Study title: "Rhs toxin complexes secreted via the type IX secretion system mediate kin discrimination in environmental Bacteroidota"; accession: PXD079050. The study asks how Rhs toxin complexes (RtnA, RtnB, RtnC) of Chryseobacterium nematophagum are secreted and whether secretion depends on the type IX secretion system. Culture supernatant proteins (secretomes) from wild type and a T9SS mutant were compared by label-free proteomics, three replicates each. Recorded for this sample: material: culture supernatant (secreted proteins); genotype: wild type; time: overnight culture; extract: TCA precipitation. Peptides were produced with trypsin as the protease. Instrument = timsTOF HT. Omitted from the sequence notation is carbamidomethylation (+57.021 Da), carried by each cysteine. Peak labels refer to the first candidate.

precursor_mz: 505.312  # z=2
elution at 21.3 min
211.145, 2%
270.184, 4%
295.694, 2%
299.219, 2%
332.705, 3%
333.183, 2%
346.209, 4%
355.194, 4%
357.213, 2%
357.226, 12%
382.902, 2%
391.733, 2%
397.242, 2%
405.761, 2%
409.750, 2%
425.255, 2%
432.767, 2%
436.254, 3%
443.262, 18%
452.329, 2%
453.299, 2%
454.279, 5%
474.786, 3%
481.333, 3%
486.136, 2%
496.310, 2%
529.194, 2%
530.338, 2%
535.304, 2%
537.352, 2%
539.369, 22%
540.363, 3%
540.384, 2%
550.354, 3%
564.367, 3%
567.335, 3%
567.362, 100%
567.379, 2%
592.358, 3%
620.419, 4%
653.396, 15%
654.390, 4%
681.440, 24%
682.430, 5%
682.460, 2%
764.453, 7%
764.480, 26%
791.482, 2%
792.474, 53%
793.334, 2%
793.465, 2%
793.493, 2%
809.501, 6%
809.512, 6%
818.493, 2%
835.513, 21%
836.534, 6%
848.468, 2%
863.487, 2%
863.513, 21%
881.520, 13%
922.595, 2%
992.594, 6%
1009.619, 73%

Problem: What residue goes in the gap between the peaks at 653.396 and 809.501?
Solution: Taking the difference yields 156.105, in agreement with arginine (R), residue mass 156.101.

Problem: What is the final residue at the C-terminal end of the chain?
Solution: K (lysine).

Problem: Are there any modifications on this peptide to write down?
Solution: No, none.

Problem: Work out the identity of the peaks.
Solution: {"346.209": "y3 +QAK", "443.262": "y4 +P", "653.396": "y6 +PL", "809.501": "y7 +R", "357.226": "b3 +SLR", "454.279": "b4 +P", "567.362": "b5 +L", "792.474": "b7 +PQ", "863.513": "b8 +A", "425.255": "y4-18", "539.369": "a5", "764.480": "a7", "835.513": "a8", "496.310": "precursor-18^2+", "1009.619": "precursor", "211.145": "internal PL", "436.254": "internal PLPQ"}

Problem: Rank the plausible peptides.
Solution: SLRPLPQAK, 0.99

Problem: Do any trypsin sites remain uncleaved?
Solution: None.

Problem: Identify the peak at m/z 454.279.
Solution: m/z: 454.279 | Ion: b4 | Description: the first 4 residues (SLRP), charge 1+

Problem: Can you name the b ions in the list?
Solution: b3, b4, b5, b7 and b8.